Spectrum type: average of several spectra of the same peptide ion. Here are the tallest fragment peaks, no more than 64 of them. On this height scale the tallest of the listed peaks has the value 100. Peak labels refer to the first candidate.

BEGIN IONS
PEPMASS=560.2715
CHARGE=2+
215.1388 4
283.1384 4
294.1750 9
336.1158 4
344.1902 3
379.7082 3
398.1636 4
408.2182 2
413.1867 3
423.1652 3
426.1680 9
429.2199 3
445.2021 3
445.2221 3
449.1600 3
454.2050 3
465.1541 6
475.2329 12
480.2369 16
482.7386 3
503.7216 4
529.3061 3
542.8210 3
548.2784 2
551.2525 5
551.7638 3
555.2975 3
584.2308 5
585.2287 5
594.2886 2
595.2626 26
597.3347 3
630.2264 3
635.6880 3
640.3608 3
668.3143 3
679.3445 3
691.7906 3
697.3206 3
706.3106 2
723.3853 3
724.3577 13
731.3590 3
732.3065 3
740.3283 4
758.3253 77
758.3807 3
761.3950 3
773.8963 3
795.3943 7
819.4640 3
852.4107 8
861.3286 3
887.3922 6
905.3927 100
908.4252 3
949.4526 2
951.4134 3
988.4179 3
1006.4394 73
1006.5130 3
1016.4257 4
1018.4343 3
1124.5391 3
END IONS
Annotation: 215.1388 = b2 | 294.1750 = y2 | 336.1158 = internal YDG | 344.1902 = b3-H2O | 449.1600 = internal DGEF | 465.1541 = internal YDGE | 480.2369 = y4 | 503.7216 = y8++ | 551.2525 = precursor-H2O++ | 551.7638 = precursor-H2O++ isotope | 595.2626 = y5 | 697.3206 = b6 | 740.3283 = y6-H2O | 758.3253 = y6 | 887.3922 = y7-H2O | 905.3927 = y7 | 988.4179 = y8-H2O | 1006.4394 = y8
Candidate: LTFYDGEFK (prob. 99%)
Molecular formula: C54H74N10O16 | Theoretical neutral mass: 1118.5284 Da | Matched intensity: 67% | Residues whose order the peaks leave open: F8-K9

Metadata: The origin of the sample is Zea mays. Fragmentation: CID.